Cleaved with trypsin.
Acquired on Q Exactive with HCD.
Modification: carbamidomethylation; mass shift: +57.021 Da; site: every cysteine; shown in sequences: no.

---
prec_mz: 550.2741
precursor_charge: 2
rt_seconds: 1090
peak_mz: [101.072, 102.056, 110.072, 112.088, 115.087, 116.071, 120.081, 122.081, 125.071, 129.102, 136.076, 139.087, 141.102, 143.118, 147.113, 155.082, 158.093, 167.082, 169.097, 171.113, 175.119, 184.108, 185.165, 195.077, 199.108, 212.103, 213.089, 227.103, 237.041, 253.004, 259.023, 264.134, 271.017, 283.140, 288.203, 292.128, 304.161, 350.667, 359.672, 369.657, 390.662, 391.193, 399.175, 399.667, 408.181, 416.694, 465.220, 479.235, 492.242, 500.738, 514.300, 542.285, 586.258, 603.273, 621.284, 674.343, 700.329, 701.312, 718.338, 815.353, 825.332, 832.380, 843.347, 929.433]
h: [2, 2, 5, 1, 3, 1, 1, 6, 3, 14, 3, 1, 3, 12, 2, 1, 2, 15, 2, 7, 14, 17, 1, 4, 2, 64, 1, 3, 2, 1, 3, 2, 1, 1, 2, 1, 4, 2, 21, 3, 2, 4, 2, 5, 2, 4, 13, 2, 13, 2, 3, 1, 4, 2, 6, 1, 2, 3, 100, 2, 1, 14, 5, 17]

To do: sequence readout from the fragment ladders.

The neutral mass of the precursor (m/z 550.2741, 2+) is 1098.534 Da.

y ions: C-terminus first, starting mass water plus a proton (19.018):
y1 175.119: +156.101 = R
y2 304.161: +129.042 = E
y3 391.193: +87.032 = S
y4 492.242: +101.049 = T
y5 621.284: +129.042 = E
y6 718.338: +97.054 = P
y7 832.380: +114.042 = N
y8 929.433: +97.053 = P
Subtract the last y ion from the whole peptide (MH+): 170.11 = possibly A + V, or G + L/I (order not shown)

That gives [170.11 Da]PNPETSER; these steps do not settle the rest.

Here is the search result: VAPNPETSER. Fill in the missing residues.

170.11: VA, 170.106 by calculation
The peptide's calculated mass is 1098.531 Da.

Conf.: 99%
Assignments: y1 175.119, y2 304.161, y3 391.193, y4 492.242, y5 621.284, y6 718.338, y6 2+ 359.672, y7 832.380, y7 2+ 416.694, y8 929.433, y8 2+ 465.220, y9 2+ 500.738, b2 171.113, y1-NH3 158.093, y5-H2O 603.273, y6-H2O 700.329, y6-NH3 701.312, y6-H2O 2+ 350.667, y7-NH3 815.353, y7-NH3 2+ 408.181, a2 143.118, int AP-CO 141.102, int AP 169.097, int PN-CO 184.108, int PE-CO 199.108, int PN 212.103, int PE 227.103, int APN 283.140, imm. E 102.056, imm. R-NH3 112.088